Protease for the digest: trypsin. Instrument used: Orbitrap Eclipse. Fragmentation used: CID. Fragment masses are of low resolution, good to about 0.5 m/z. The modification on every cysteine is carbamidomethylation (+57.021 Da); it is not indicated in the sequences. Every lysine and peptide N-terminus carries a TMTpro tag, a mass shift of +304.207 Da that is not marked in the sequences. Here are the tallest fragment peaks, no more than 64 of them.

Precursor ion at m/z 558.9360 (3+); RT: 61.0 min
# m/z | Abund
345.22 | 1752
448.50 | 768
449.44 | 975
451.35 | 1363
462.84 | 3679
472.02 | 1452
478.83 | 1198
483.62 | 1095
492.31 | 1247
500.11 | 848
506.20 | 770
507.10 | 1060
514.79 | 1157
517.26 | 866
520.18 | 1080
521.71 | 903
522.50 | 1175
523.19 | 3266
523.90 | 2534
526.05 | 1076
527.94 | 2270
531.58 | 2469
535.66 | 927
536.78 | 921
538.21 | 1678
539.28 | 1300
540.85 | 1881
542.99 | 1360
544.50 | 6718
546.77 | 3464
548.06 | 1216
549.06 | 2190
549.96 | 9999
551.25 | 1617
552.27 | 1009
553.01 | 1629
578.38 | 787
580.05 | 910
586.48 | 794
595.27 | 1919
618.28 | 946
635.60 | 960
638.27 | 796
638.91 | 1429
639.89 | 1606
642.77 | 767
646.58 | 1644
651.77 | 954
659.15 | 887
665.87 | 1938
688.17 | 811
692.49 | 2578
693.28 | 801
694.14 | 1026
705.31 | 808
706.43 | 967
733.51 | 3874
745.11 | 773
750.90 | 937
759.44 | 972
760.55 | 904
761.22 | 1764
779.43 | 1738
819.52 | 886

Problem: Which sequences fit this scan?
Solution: EEESYSDWGLR
Reliability: 99%

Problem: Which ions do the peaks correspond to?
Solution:
ion	m/z
y3	345.22
b5-H2O^2+	462.84
b5^2+	472.02
y4	531.58
y5	646.58
b8^2+	665.87
b3	692.49
y6	733.51
b4	779.43

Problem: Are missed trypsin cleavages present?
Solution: Missed sites: 0.

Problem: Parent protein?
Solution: Group XIIB secretory phospholipase A2-like protein (Pla2g12b, Q99P27), residues 27 to 37.

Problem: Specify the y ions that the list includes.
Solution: y3, y4, y5 and y6.